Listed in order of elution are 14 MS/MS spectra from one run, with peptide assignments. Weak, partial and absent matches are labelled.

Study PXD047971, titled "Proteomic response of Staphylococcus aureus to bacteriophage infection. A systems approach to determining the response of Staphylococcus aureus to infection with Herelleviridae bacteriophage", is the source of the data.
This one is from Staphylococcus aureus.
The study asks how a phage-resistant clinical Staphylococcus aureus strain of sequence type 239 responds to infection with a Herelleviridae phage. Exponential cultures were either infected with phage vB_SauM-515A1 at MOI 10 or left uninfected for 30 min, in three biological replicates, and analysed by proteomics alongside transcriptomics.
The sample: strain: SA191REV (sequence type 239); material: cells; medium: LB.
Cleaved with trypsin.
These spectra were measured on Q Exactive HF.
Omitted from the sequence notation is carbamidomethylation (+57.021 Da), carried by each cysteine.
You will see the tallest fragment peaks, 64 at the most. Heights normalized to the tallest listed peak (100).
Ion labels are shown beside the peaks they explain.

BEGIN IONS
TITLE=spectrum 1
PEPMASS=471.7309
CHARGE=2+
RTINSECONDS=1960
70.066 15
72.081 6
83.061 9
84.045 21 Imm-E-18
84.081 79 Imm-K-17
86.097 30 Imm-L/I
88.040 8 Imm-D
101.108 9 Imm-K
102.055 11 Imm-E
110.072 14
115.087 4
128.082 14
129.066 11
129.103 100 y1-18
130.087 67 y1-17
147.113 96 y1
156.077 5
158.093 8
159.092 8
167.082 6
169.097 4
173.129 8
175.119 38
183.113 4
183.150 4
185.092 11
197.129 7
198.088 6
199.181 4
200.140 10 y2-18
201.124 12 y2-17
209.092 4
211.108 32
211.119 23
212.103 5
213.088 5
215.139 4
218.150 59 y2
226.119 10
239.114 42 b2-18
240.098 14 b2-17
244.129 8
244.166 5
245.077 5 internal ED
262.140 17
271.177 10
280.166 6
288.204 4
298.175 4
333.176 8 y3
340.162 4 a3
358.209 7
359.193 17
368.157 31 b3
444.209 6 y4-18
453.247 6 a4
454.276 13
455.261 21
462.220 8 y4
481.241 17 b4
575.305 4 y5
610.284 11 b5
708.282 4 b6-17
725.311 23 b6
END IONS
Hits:
1. QQE(-h2o)IEDAK | fairly high
Precursor mass error: +1.9 ppm
Bond coverage: 5 of 7
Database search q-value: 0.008
Protein: Large ribosomal subunit protein bL9 (rplI, P66317)
Protein's organism: Staphylococcus aureus
Residues the ladder does not order: Q1-E3

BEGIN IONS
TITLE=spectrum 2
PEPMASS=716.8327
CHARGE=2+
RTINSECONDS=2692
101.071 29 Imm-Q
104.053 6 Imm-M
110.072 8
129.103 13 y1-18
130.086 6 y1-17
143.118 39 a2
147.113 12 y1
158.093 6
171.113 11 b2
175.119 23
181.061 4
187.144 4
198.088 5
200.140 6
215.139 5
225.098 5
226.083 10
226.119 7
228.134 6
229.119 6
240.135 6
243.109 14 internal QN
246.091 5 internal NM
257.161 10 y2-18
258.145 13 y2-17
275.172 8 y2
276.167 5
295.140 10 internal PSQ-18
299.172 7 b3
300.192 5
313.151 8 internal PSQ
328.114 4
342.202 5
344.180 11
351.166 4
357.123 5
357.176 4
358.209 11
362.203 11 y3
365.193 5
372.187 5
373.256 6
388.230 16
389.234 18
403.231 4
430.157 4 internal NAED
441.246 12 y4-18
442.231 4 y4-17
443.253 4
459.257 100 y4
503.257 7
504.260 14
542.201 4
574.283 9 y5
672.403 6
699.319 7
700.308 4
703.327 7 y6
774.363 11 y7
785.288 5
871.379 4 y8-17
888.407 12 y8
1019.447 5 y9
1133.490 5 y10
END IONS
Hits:
1. GIQNMNAEDPSQK isolated at M+1 | high
Bond coverage: 11 of 12
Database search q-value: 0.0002
Residues the ladder does not order: G1-I2

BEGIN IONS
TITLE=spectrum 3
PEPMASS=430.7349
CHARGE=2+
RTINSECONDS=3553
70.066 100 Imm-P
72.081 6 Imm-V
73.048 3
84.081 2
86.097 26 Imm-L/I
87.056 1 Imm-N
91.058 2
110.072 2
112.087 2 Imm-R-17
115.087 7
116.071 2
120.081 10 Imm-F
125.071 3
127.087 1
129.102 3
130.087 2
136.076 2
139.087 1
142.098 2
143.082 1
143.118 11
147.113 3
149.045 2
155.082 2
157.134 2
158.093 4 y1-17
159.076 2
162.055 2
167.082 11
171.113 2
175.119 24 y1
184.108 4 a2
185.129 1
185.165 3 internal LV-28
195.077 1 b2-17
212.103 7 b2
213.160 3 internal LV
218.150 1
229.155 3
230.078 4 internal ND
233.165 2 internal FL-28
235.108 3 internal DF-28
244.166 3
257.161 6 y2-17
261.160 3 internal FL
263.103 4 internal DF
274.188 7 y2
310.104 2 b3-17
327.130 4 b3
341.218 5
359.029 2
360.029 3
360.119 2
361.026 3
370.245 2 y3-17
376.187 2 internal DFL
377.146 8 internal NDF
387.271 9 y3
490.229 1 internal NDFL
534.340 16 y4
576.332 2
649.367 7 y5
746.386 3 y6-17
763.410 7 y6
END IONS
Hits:
1. PNDFLVR | high
Precursor mass error: +0.1 ppm
Bond coverage: 6 of 6
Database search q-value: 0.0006
Protein: Aerobic glycerol-3-phosphate dehydrogenase (glpD, Q99UH2)
Protein's organism: Staphylococcus aureus
Residues the ladder does not order: none

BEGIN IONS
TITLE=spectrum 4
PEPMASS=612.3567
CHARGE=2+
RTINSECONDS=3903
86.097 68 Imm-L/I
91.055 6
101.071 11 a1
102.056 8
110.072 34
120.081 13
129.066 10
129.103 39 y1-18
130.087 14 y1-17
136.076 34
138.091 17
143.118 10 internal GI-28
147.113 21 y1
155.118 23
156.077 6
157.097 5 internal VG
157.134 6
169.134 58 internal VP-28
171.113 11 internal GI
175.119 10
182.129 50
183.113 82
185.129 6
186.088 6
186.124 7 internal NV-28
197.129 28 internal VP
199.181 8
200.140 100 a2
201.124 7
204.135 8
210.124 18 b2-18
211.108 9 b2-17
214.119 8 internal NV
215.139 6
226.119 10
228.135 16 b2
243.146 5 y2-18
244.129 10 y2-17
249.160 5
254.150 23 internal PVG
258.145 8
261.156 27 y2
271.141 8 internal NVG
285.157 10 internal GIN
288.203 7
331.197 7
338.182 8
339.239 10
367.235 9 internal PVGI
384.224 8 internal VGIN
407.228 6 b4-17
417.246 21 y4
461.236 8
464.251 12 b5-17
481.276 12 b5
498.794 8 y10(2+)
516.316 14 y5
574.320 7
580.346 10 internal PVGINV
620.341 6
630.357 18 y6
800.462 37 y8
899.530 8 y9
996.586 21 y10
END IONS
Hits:
1. QVPVGINVGVNK | high
Precursor mass error: -3.7 ppm
Bond coverage: 9 of 11
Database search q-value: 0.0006
Termini: one end was not made by the enzyme
Residues the ladder does not order: Q1-V2, G9-V10

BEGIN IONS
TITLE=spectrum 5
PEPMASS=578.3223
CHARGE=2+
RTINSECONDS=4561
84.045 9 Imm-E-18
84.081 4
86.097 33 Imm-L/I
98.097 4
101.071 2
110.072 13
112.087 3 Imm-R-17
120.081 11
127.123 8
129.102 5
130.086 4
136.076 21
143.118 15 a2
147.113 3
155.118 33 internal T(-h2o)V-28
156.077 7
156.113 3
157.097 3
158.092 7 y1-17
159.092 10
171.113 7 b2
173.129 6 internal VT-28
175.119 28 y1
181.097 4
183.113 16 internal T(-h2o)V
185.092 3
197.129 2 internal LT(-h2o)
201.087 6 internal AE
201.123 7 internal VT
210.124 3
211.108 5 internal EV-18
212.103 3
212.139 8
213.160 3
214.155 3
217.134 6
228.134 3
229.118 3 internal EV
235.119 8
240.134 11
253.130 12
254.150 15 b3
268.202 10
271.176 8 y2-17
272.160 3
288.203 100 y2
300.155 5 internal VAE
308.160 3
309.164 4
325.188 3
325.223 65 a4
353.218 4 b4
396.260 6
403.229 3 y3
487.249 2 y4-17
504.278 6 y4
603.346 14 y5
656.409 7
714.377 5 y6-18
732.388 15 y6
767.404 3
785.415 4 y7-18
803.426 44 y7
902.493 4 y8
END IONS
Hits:
1. GLT(-h2o)VAEVTDLR | fairly high
Precursor mass error: +0.4 ppm
Bond coverage: 9 of 10
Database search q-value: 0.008
Protein: Large ribosomal subunit protein uL10 (rplJ, P66048)
Protein's organism: Staphylococcus aureus
Residues the ladder does not order: G1-L2

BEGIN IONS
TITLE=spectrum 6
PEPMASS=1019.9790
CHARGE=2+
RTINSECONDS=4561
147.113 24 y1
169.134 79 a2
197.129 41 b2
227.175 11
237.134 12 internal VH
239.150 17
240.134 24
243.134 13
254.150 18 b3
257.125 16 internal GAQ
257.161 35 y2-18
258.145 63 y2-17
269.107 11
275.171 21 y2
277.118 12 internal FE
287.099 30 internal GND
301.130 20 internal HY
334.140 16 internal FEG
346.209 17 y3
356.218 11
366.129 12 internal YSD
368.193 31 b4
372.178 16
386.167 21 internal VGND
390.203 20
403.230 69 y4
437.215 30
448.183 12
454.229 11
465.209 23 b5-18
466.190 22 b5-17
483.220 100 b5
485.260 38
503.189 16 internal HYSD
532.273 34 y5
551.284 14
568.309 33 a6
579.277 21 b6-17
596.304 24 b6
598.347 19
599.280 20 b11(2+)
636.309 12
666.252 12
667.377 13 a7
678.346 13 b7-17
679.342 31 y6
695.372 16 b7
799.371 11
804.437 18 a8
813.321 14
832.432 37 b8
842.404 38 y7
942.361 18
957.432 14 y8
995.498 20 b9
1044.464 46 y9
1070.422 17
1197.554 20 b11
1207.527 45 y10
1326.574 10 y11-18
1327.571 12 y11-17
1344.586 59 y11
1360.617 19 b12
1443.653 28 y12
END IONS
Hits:
1. PVGNDIVHYSDYFEGAQK | high
Precursor mass error: +0.1 ppm
Bond coverage: 16 of 17
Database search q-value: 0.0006
Protein: Phosphoglucosamine mutase (glmM, P65704)
Protein's organism: Staphylococcus aureus
Residues the ladder does not order: P1-V2

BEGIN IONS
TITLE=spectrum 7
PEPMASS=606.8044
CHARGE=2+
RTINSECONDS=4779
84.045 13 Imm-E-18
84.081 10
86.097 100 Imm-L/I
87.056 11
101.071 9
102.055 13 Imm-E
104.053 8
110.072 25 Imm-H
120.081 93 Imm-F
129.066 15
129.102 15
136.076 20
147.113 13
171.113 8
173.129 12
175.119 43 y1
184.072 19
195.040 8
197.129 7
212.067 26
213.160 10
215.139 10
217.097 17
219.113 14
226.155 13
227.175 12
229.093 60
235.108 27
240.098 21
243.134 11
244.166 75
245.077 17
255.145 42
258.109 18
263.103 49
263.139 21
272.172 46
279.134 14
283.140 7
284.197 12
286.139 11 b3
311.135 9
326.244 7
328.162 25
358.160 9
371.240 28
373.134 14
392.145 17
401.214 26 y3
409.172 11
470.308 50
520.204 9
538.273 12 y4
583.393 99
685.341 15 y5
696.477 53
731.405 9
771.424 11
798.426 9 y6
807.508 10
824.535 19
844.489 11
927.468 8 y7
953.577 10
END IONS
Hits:
1. DGLELFHPER | medium

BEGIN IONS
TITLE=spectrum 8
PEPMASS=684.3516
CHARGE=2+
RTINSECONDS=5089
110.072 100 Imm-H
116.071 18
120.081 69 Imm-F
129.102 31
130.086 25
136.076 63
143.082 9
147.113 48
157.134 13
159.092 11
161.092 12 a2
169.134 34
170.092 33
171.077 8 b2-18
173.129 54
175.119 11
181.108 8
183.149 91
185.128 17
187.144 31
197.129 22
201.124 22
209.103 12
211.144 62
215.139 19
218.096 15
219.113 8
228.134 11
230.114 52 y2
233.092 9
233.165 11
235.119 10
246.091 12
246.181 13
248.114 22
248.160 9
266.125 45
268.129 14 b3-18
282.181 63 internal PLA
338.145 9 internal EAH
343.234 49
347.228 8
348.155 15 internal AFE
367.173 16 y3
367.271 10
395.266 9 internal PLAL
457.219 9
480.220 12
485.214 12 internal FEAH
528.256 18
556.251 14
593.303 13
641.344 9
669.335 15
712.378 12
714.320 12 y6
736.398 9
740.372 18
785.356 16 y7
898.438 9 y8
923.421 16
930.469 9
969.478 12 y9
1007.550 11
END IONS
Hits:
1. STPLALAFEAHPN | fairly high
Precursor mass error: +0.4 ppm
Bond coverage: 6 of 12
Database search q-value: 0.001
Protein: 2-succinyl-5-enolpyruvyl-6-hydroxy-3-cyclohexene-1-carboxylate synthase (menD, Q99V50)
Protein's organism: Staphylococcus aureus
Termini: one end was not made by the enzyme
Residues the ladder does not order: S1-L4, F8-A10, P12-N13

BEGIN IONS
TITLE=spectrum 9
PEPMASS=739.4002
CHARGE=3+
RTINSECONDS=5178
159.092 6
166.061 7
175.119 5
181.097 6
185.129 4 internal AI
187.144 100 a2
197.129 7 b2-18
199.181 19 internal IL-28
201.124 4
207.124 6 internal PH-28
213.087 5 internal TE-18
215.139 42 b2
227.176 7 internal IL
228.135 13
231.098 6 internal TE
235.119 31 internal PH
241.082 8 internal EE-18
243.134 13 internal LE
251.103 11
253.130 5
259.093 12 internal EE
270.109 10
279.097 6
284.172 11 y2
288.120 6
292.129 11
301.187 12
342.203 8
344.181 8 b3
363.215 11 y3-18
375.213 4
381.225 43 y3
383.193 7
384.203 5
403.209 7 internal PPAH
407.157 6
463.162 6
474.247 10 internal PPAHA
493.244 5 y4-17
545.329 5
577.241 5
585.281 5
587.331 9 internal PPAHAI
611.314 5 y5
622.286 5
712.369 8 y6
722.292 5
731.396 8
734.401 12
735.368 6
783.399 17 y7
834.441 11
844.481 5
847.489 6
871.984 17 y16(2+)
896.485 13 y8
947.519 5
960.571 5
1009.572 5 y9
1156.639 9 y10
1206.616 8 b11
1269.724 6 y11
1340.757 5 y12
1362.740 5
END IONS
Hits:
1. TLEEPPAHAIFILATTEPHK isolated at M+1 | high
Bond coverage: 13 of 19
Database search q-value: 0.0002
Residues the ladder does not order: T1-L2, P5-H8, T16-E17, H19-K20

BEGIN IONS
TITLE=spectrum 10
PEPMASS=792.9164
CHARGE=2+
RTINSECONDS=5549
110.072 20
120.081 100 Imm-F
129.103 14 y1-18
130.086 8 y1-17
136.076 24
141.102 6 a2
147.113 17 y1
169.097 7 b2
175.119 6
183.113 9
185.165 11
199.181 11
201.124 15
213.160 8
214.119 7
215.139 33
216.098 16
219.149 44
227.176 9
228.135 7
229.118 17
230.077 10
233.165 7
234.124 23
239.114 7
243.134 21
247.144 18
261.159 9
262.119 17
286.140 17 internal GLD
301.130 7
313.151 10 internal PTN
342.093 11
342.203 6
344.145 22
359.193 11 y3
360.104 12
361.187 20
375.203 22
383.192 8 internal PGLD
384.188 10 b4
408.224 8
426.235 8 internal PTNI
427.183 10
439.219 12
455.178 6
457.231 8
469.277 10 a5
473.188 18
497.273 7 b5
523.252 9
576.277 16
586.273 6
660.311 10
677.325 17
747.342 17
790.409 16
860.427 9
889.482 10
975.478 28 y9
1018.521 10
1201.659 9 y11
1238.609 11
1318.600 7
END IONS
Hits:
1. APTNIIPGLDFSPDK | medium

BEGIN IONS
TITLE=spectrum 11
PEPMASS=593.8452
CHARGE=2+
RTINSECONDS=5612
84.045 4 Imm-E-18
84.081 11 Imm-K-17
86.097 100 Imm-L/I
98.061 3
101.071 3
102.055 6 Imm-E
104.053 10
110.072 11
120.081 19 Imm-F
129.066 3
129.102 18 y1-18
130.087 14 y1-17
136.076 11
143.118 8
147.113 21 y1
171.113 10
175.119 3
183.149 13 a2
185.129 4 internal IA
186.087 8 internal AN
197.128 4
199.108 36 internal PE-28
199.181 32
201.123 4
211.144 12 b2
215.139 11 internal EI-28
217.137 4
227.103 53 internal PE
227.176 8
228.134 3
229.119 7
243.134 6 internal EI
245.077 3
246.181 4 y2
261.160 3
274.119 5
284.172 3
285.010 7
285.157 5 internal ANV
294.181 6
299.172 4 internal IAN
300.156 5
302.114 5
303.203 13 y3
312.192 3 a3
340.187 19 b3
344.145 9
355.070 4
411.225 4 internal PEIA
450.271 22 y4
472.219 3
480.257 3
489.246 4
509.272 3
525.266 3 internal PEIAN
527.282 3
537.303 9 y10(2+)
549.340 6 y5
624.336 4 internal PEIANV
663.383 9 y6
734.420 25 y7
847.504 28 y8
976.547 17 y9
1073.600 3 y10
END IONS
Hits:
1. LPEIANVFGVK | high
Precursor mass error: +0.1 ppm
Bond coverage: 10 of 10
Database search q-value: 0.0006
Residues the ladder does not order: none

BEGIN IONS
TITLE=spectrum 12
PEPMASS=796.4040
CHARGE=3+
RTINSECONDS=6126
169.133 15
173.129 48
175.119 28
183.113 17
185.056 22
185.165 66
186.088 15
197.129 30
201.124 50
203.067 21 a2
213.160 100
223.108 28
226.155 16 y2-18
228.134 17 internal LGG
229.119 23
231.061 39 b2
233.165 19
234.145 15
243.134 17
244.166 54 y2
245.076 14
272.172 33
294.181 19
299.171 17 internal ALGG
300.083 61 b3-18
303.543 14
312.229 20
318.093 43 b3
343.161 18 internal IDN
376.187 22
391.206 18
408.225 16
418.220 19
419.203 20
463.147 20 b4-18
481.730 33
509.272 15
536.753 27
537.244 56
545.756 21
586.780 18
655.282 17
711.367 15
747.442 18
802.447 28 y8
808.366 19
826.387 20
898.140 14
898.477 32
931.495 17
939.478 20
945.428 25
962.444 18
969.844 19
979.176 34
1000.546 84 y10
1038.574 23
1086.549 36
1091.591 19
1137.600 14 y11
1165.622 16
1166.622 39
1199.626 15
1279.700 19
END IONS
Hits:
1. DDSYISLIDNLHPTPALGGYPK isolated at M+1 | fairly high
Bond coverage: 6 of 21
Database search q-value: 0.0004
Residues the ladder does not order: Y4-L11, P13-T14, P15-Y20, P21-K22

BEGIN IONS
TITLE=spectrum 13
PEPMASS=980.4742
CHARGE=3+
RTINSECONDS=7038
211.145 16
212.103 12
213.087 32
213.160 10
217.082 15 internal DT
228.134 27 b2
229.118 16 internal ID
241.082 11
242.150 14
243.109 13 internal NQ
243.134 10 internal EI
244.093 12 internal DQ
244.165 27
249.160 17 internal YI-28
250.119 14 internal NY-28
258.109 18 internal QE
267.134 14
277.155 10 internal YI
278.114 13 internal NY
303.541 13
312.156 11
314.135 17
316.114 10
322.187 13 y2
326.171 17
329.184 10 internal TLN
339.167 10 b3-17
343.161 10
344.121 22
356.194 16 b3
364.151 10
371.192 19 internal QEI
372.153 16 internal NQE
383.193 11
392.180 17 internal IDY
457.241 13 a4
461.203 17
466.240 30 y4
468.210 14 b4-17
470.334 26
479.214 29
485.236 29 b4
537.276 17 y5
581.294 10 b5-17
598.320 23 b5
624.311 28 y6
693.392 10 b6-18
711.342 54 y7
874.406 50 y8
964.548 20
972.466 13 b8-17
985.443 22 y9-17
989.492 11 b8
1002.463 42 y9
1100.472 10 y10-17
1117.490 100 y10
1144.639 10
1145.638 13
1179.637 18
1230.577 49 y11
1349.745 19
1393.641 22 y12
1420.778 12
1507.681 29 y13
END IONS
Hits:
1. LNQEIIDYIDTLNYIDQYSSAGSFR isolated at M+1 | high
Bond coverage: 16 of 24
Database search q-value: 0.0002
Residues the ladder does not order: L1-N2, I6-Y8, I9-L12, G22-S23, F24-R25

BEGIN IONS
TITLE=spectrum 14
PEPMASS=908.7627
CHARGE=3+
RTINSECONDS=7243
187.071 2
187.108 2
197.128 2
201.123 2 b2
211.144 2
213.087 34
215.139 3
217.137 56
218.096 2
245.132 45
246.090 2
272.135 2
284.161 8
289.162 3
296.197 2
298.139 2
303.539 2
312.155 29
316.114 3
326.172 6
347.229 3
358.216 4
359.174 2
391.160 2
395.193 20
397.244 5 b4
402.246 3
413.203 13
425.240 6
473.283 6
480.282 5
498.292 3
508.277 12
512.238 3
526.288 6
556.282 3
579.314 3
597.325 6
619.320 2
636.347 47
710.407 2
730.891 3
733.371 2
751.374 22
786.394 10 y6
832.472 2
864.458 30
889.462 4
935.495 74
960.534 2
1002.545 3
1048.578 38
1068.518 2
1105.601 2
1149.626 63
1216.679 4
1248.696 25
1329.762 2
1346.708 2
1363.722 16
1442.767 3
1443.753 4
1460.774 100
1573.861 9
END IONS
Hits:
1. ISVPGMTECPNCGEYKLSHRVCK isolated at M+2 | low